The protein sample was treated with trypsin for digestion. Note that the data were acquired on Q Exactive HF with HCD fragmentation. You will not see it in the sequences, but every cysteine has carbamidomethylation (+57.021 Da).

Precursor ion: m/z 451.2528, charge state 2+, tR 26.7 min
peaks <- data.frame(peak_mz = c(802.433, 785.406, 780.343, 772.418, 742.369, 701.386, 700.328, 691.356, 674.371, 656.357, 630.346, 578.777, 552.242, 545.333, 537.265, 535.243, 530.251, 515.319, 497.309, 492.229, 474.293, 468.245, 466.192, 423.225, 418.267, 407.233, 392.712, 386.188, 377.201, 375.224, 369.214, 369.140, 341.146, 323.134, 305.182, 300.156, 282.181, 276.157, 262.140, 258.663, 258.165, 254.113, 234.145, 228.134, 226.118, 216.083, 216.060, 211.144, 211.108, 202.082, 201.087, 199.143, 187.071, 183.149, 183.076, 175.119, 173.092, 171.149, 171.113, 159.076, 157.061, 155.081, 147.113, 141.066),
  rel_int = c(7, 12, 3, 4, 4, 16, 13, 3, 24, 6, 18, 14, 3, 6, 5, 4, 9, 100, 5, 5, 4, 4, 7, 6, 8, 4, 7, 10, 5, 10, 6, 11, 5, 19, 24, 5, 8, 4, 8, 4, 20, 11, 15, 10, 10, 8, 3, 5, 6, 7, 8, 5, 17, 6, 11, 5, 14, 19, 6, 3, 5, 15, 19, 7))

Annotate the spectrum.
- 147.113: y1
- 262.140: y2
- 375.224: y3
- 474.293: y4
- 545.333: y5
- 674.371: y6
- 802.433: y7
- 228.134: b2
- 656.357: y6-H2O
- 785.406: y7-NH3
- 392.712: y7-H2O 2+
- 211.108: b2-NH3

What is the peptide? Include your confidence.
#1 VQEAVLDK (prob. 0.99)
Another precursor seems to contribute: EAADPLASK, 2+, precursor 451.24. Ions: b2 201.087, y2 234.145, y3 305.182, y4 418.267, y5 515.319, y6 630.346, y7 701.386, y8 772.418